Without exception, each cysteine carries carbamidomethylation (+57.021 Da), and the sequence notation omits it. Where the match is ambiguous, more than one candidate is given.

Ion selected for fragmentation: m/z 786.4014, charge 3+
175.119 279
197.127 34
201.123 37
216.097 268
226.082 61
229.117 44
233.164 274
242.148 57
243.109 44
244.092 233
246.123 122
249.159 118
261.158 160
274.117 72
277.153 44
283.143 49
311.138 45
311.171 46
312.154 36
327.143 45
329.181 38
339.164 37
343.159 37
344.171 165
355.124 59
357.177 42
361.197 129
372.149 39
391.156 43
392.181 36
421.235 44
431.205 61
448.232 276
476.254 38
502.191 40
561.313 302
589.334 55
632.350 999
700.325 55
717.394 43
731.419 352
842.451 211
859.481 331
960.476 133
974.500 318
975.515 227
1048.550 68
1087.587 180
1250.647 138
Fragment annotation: {"y1": 175.119, "internal IS": 201.123, "internal SQ": 216.097, "internal NE-18": 226.082, "internal LD": 229.117, "a2": 233.164, "internal QL": 242.148, "internal QN": 243.109, "internal NE": 244.092, "internal SW-28": 246.123, "internal YL-28": 249.159, "b2": 261.158, "internal SW": 274.117, "internal YL": 277.153, "internal FY-28": 283.143, "internal FY": 311.138, "internal ISQ-18": 311.171, "internal ISQ": 329.181, "internal DQV": 343.159, "y2-17": 344.171, "internal LDQ": 357.177, "y2": 361.197, "internal QNE": 372.149, "internal YLD": 392.181, "y7-18(2+)": 421.235, "y3-17": 431.205, "y3": 448.232, "b4": 476.254, "y4": 561.313, "b5": 589.334, "y5": 632.350, "b6": 717.394, "y6": 731.419, "y7-17": 842.451, "y7": 859.481, "b8": 960.476, "y8": 974.500, "y9": 1087.587, "y10": 1250.647}
Putative peptide: FISQLQNEFYLDQVALSWR
How sure: 0.99
Other contenders: none found
Mods: none; Matched intensity: 90%; Bonds covered: 15 of 18; Protein match: Collagen alpha-2(VI) chain (COL6A2, P12110); Precursor neutral mass: 2356.182 Da; Stretches of unproven order: F1-I2, S3-Q4, N7-E8

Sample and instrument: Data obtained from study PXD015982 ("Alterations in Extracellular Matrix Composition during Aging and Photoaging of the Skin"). The sample under study is from Homo sapiens. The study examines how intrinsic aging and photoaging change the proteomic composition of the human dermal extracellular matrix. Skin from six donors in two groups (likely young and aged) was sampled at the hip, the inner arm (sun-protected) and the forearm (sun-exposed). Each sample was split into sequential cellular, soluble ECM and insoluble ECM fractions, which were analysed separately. Experimental condition: material: skin, inner arm (sun-protected). The protease here was trypsin. Instrument: LTQ Orbitrap Velos.